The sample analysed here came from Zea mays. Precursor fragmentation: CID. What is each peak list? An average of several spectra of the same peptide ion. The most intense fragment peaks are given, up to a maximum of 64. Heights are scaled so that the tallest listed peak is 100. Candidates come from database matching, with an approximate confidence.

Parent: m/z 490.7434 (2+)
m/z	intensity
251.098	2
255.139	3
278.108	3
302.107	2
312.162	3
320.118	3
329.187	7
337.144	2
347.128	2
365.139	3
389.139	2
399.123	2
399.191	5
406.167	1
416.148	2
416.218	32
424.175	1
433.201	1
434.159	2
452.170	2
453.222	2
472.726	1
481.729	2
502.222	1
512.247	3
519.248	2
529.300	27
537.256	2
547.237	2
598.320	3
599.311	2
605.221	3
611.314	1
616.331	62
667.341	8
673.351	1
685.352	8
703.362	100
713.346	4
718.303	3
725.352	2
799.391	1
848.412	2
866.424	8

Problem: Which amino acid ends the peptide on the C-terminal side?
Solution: R = arginine.

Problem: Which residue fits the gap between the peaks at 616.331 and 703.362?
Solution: The peaks are 87.031 apart, matching serine (S) with residue mass 87.032.

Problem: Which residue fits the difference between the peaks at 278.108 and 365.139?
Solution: The interval measures 87.031 and matches serine (S), residue mass 87.032.

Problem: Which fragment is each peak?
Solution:
ion	m/z
y3	329.187
y4	416.218
y5	529.300
y6	616.331
y7	703.362
y8	866.424
b3	278.108
b4	365.139
b5	452.170
y2-NH3	255.139
y3-NH3	312.162
y4-NH3	399.191
y6-H2O	598.320
y7-H2O	685.352
y8-H2O	848.412
y9-H2O++	453.222
b4-H2O	347.128
b5-H2O	434.159
b6-H2O	547.237
a4	337.144
a5	424.175
prec-H2O++	481.729
int YS	251.098

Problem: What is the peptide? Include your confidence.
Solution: {"GGYSSISGPR": 0.99}

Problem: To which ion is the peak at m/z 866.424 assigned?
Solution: Peak at m/z 866.424, assigned y8: the last 8 residues (YSSISGPR), charge 1+.

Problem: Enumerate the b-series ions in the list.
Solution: b3, b4 and b5.

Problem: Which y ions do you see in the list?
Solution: y3, y4, y5, y6, y7 and y8.